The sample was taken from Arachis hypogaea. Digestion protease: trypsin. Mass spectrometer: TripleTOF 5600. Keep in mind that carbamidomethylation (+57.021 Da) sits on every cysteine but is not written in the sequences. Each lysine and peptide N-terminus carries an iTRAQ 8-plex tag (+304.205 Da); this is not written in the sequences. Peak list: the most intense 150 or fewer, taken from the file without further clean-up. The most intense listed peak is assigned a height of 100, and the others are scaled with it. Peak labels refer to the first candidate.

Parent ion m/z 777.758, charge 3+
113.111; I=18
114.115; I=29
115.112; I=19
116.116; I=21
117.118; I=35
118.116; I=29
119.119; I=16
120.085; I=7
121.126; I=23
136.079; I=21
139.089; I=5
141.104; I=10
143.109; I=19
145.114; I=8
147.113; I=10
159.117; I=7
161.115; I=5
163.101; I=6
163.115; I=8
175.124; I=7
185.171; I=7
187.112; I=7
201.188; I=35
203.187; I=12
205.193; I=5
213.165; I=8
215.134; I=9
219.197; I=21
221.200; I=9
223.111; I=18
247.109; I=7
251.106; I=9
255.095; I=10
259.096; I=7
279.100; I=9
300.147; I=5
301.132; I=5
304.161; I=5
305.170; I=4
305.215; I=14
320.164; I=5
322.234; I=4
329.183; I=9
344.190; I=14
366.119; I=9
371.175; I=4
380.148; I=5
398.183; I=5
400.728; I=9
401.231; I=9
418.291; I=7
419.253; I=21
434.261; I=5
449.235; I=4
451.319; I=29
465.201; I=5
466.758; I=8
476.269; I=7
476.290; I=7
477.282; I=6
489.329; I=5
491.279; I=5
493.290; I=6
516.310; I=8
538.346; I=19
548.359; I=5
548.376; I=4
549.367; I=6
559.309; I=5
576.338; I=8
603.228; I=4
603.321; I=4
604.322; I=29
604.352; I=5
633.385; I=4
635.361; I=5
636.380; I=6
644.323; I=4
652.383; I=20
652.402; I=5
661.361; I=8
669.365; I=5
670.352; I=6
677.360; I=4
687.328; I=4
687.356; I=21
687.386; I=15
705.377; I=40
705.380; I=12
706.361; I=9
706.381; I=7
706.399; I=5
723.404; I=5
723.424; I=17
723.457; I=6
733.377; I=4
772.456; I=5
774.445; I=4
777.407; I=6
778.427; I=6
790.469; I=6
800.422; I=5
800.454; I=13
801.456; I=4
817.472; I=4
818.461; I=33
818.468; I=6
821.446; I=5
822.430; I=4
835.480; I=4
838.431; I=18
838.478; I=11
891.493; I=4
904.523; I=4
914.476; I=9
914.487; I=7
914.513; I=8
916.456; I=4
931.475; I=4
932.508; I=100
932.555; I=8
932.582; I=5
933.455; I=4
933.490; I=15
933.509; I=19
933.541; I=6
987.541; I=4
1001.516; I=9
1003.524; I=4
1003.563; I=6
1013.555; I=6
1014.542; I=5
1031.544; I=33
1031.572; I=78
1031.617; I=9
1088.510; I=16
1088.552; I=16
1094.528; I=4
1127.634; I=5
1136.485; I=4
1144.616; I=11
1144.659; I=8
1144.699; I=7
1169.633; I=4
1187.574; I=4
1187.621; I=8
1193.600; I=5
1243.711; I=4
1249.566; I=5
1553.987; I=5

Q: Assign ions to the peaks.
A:
ion	m/z
y1+ +K	451.319
y2+ +S	538.346
y3+ +N	652.402
y4+ +A	723.424
y6+ +YD	1001.516
y7+ +S	1088.552
y8+ +V	1187.621
b1+ +N	419.253
b2+ +G	476.269
b3+ +Q	604.322
b4+ +T	705.380
b5+ +L	818.468
b6+ +N	932.508
b7+ +V	1031.572
b8+ +L	1144.659
b9+ +V	1243.711
y3-NH3+	635.361
y4-NH3+	706.399
y5-NH3+	821.446
b4-H2O+	687.356
b5-H2O+	800.454
b6-H2O+	914.487
b7-H2O+	1013.555
b7-NH3+	1014.542
b8-NH3+	1127.634
a3+	576.338
a5+	790.469
internal-TLN	329.183
tag reporter	113.111
tag reporter	114.115
tag reporter	115.112
tag reporter	116.116
tag reporter	117.118
tag reporter	118.116
tag reporter	119.119
b4+ iso1	706.381
b5-H2O+ iso1	801.456

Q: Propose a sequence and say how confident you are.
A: NGQTLNVLVSYDANSK
Assignment confidence: 0.99

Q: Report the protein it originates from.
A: Alpha-methyl-mannoside-specific lectin (Q70DJ5), residues 194 to 209 (shared; other genes: 5).

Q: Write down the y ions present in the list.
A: y1, y2, y3, y4, y6, y7 and y8.